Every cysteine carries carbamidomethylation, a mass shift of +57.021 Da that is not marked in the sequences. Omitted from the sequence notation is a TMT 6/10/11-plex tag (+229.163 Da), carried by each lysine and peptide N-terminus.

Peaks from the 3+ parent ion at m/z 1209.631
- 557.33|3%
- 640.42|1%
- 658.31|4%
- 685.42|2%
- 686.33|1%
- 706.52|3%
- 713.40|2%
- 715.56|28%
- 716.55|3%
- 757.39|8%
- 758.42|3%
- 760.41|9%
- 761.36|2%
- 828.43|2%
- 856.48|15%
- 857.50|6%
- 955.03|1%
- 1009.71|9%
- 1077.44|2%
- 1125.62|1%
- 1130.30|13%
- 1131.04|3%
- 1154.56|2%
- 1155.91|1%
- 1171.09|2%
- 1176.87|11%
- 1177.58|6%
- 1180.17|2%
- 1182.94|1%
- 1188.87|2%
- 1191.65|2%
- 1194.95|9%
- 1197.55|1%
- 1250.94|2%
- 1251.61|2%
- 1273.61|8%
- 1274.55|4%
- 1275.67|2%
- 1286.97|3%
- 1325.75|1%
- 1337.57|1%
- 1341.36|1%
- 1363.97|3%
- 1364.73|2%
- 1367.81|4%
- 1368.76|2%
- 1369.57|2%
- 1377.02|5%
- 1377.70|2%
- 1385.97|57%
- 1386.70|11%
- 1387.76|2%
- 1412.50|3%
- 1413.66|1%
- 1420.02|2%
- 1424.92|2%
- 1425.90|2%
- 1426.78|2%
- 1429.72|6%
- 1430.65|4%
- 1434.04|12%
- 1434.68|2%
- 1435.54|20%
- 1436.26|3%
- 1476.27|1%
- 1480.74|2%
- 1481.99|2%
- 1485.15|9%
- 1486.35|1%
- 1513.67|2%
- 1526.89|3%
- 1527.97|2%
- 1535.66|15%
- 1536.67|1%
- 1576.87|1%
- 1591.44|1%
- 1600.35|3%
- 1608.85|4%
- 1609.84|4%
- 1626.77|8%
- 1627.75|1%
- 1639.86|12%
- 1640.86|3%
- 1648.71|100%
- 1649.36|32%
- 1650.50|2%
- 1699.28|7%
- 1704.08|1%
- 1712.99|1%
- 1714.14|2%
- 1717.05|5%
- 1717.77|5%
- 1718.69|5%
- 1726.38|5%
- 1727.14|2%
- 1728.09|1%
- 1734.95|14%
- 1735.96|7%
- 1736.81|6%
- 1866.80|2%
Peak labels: 760.41 (y7+); 1273.61 (y12+); 1429.72 (y13+); 715.56 (y13++); 1009.71 (y19++); 1130.30 (y21++); 1194.95 (y22++); 1251.61 (y23++); 1385.97 (y26++); 1435.54 (y27++); 1485.15 (y28++); 1535.66 (y29++); 1600.35 (y30++); 1648.71 (y31++); 557.33 (b3+); 658.31 (b4+); 757.39 (b5+); 856.48 (b6+); 1367.81 (b11+); 1480.74 (b12+); 1609.84 (b13+); 1177.58 (b20++); 1434.04 (b25++); 1426.78 (y27-H2O++); 1639.86 (y31-H2O++); 758.42 (b5+ iso1); 761.36 (y7+ iso1); 857.50 (b6+ iso1); 1274.55 (y12+ iso1); 1368.76 (b11+ iso1); 1430.65 (y13+ iso1)
Leading candidate: TPETVVPTALELQ[Deamidated]PSTSTDRPVTSEPTSQATR, probability 0.80
Observed mass: 3625.871 Da

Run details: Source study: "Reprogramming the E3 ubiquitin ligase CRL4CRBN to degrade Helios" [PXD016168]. Derived from Homo sapiens. Experimental condition: run type: fraction series; strain: Jurkat; material: cells; health: T-cell acute lymphoblastic leukemia cell line; time: 4 hours; tmt channels: vehicle (DMSO) x3, ALV1 1 µM, ALV2 1 µM; fraction: 4. Protein digestion was performed with trypsin. Mass spectrometer Orbitrap Fusion Lumos, fragmentation CID. Expect fragment mass errors of up to 0.5 m/z.